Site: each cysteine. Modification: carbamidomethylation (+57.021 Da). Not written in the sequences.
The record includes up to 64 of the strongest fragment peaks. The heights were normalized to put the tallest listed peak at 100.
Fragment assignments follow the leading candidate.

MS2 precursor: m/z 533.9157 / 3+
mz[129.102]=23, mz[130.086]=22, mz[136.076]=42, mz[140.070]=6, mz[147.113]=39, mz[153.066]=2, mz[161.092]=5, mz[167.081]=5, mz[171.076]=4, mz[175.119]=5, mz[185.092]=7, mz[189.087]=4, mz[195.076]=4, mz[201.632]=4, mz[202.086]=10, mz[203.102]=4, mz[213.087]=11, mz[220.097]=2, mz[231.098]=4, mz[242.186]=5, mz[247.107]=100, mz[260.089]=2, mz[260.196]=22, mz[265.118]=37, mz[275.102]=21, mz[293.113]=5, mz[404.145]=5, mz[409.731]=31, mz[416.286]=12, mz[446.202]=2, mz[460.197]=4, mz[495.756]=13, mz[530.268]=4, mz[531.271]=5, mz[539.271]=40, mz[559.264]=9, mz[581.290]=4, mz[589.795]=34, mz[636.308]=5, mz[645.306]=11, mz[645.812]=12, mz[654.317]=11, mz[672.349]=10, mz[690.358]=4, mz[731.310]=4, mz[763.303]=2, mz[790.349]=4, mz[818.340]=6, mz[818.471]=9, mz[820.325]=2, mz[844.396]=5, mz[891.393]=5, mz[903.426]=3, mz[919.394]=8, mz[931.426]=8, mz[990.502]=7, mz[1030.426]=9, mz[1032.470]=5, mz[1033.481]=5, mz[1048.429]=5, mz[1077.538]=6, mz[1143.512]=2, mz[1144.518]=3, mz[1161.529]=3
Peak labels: {"y1-H2O+": 129.10, "y1-NH3+": 130.09, "Imm-Y": 136.08, "y1+": 147.11, "int. TS-CO": 161.09, "int. TS-H2O": 171.08, "int. TS": 189.09, "int. ET-CO": 203.10, "int. ET-H2O": 213.09, "int. ET": 231.10, "y2-H2O+": 242.19, "int. SGD": 260.09, "y2+": 260.20, "a2+": 265.12, "b2-H2O+": 275.10, "b2+": 293.11, "b3-H2O+": 404.15, "y7++": 409.73, "y4+": 416.29, "int. GDMR": 460.20, "y9++": 495.76, "y10-H2O++": 530.27, "y10++": 539.27, "y11++": 589.80, "y12-H2O++": 645.31, "y12-H2O++ M+1": 645.81, "y12++": 654.32, "y9+": 990.50, "y10+": 1077.54}
Top candidate: EYETSGDMRDGVLK [confident]
Monoisotopic mass: 1598.7246 Da | Bonds covered: 8 of 13 | Measured neutral mass: 1598.725 Da | Order not shown by the fragments: E1-Y2, G6-D7, M8-D10, G11-V12

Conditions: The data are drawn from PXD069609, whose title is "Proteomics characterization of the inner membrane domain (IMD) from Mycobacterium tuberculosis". The origin of the sample is Mycobacterium tuberculosis TBR27. Sample conditions: material: inner membrane domain fraction; medium: Middlebrook 7H9 with OADC. The protein sample was treated with trypsin for digestion. What were the spectra measured on? Q Exactive.